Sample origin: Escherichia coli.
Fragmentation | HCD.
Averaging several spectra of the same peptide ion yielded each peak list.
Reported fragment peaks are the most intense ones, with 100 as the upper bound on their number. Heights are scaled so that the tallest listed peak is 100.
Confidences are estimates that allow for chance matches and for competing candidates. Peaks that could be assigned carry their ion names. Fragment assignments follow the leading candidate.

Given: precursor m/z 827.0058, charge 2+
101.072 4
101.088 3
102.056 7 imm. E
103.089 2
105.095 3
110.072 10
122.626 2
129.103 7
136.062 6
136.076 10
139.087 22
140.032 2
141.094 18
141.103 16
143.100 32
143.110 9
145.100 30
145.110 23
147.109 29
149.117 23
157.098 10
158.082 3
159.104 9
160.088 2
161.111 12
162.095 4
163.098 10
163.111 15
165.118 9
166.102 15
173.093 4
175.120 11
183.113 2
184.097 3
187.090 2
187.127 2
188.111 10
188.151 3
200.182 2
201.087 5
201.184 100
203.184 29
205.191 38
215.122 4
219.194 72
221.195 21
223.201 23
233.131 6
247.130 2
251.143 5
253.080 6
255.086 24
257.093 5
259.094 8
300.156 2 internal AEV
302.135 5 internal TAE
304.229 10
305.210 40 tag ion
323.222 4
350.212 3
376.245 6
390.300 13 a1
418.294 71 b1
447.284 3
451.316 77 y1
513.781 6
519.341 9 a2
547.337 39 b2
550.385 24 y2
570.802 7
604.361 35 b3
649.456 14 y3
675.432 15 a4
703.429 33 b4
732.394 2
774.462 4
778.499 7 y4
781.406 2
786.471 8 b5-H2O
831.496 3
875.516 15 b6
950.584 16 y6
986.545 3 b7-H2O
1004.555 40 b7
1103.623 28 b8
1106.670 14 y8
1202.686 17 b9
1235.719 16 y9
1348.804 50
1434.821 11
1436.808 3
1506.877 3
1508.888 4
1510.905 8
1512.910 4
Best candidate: [+304.2054]-LEGVTAEVVK[+304.2054]
Est. probability: 0.99
Mods: an iTRAQ 8-plex tag on the N-terminus and an iTRAQ 8-plex tag on K10 | Molecular formula: C60[13C]14H129N17[15N]2O22 | Theoretical neutral mass: 1651.9970 Da | Share of listed intensity explained: 39% | Protein match: Endoribonuclease YicC (yicC, P23839) | Location: 160-169 | Stretches of unproven order: T5-A6